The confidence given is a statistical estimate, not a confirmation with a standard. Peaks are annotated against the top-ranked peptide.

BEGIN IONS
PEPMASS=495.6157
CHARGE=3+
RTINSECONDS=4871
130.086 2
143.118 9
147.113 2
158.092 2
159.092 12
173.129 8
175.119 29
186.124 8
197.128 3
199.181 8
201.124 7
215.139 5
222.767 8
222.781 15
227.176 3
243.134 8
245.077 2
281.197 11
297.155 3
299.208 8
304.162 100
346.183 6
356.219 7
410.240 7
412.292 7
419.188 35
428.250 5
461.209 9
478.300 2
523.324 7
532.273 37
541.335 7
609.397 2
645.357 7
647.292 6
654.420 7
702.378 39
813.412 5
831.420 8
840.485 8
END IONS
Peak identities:
175.119  y1
304.162  y2
419.188  y3
532.273  y4
645.357  y5
702.378  y6
831.420  y7
186.124  b2
299.208  b3
412.292  b4
541.335  b5
654.420  b6
840.485  b8
158.092  y1-NH3
813.412  y7-H2O
281.197  b3-H2O
523.324  b5-H2O
199.181  LI-CO internal
215.139  IE-CO internal
227.176  LI internal
243.134  IE internal
245.077  DE internal
356.219  LIE internal
Leading candidate: GKLIELEGLIDER
Confidence in the match: high, 99%
Lower-ranked matches: none
Modified residues: none | Molecular formula: C65H113N17O22 | Calculated mass: 1483.8246 Da | Mass error: +0.4 ppm | Share of listed intensity explained: 77% | Backbone bonds with an ion: 11 of 12 | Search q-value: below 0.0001 | From protein: Lipoxygenase (KK1_021865, A0A151TMH0) | Organism: Cajanus cajan

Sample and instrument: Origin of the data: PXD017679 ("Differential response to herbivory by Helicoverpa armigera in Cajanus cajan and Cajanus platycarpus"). The sample was taken from Cajanus cajan. Sample details: material: leaf. The peptides come from proteins digested with trypsin. Analysis was carried out on Q Exactive HF.